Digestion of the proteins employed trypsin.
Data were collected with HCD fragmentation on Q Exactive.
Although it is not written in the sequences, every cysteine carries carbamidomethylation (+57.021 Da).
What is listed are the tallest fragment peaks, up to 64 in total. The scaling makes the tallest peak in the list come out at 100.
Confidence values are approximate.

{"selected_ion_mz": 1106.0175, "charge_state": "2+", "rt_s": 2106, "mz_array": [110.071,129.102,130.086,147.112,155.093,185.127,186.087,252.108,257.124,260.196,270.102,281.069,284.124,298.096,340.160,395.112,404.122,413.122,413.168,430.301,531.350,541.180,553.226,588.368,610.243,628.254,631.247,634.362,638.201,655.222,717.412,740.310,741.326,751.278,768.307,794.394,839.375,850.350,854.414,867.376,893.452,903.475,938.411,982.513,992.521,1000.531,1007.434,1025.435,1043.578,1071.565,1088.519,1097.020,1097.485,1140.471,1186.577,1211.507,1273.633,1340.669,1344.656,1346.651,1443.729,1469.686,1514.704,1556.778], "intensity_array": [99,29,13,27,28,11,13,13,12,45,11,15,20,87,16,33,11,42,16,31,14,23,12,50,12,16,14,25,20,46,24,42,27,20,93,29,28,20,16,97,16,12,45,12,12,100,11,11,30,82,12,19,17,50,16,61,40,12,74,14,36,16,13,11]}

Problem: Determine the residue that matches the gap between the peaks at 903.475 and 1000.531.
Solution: The residue mass of proline (P) is 97.053, which matches the gap of 97.056.

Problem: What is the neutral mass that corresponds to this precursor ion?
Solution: Applying (m/z − 1.00728) × 2 yields 2210.020 Da.

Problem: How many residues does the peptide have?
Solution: Number of residues: 21.

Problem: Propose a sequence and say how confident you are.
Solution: HCDQNLVASDAPGEEGTGILK (prob. 99%)

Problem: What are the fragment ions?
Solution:
m/z 147.112: y1 +K
m/z 260.196: y2 +L
m/z 430.301: y4 +GI
m/z 531.350: y5 +T
m/z 588.368: y6 +G
m/z 717.412: y7 +E
m/z 903.475: y9 +GE
m/z 1000.531: y10 +P
m/z 1071.565: y11 +A
m/z 1273.633: y13 +SD
m/z 1344.656: y14 +A
m/z 1443.729: y15 +V
m/z 298.096: b2 +HC
m/z 413.122: b3 +D
m/z 541.180: b4 +Q
m/z 655.222: b5 +N
m/z 768.307: b6 +L
m/z 867.376: b7 +V
m/z 938.411: b8 +A
m/z 1025.435: b9 +S
m/z 1140.471: b10 +D
m/z 1211.507: b11 +A
m/z 129.102: y1-H2O
m/z 130.086: y1-NH3
m/z 982.513: y10-H2O
m/z 395.112: b3-H2O
m/z 638.201: b5-NH3
m/z 751.278: b6-NH3
m/z 850.350: b7-NH3
m/z 1007.434: b9-H2O
m/z 270.102: a2
m/z 740.310: a6
m/z 839.375: a7
m/z 1097.020: precursor-H2O++
m/z 284.124: internal-DAP
m/z 404.122: internal-CDQ
m/z 413.168: internal-PGEE
m/z 110.071: imm H

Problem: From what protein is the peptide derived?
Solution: Myb/SANT-like DNA-binding domain-containing protein 7 (MSANTD7, A0A1W2PQ72), residues 120 to 140.

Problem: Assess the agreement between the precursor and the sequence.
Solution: The expected m/z is 1106.0210, making the error -3.1 ppm.

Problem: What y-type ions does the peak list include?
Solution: y1, y2, y4, y5, y6, y7, y9, y10, y11, y13, y14 and y15.

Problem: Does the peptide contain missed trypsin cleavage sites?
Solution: There are none.